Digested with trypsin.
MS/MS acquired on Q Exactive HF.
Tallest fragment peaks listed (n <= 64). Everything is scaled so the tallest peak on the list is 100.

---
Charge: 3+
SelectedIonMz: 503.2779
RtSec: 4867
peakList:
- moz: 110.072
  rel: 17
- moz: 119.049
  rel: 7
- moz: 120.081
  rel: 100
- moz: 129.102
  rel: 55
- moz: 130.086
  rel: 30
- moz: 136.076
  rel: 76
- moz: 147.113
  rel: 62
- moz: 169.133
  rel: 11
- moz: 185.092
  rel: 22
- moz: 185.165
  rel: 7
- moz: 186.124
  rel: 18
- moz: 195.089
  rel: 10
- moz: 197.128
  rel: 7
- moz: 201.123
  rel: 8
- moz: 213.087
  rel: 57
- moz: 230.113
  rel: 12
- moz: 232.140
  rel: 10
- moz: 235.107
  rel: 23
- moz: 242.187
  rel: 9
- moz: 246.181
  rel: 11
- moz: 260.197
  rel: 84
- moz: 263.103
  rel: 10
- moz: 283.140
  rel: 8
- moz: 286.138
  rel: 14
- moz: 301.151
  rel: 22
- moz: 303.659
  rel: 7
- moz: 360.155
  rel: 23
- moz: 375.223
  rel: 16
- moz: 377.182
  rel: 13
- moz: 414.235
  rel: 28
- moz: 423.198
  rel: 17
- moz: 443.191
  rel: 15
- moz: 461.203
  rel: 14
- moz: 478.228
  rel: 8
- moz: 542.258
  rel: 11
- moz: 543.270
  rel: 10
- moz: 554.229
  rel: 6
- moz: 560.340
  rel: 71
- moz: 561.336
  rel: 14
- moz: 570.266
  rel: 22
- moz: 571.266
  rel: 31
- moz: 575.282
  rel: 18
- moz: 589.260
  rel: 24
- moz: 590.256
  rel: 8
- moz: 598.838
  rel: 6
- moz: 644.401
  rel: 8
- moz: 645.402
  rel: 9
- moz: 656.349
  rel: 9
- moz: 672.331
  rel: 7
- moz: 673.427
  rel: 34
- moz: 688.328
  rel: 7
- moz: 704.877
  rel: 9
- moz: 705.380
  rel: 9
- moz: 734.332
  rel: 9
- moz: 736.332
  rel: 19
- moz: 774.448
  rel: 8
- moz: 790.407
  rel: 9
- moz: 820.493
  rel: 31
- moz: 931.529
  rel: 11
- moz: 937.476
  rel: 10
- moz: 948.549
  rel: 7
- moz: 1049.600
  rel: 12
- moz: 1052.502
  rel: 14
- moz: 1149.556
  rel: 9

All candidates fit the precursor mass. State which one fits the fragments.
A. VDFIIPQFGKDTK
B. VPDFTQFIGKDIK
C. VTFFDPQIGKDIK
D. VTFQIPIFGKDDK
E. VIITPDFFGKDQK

It's B: VPDFTQFIGKDIK. How many b and y ions does each candidate match? 2 for A, 13 for B, 7 for C, 3 for D and 2 for E.

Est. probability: 99%
Assigned peaks:
ion	m/z
imm(F)	120.081
y1-H2O	129.102
y1-NH3	130.086
y1	147.113
a2	169.133
int PD-CO	185.092
int GK	186.124
b2	197.128
int PD	213.087
int TQ	230.113
int DF-CO	235.107
y2-H2O	242.187
y2	260.197
int DF	263.103
int GKD	301.151
int PDF	360.155
y3	375.223
int FTQ	377.182
int IGKD	414.235
int PDFT	461.203
b5-H2O	542.258
y5	560.340
int PDFTQ	589.260
y10^2	598.838
y11^2	656.349
y6	673.427
b6	688.328
y12^2	704.877
y12^2 13C	705.380
int PDFTQF	736.332
y7	820.493
y8-NH3	931.529
y8	948.549
y9	1049.600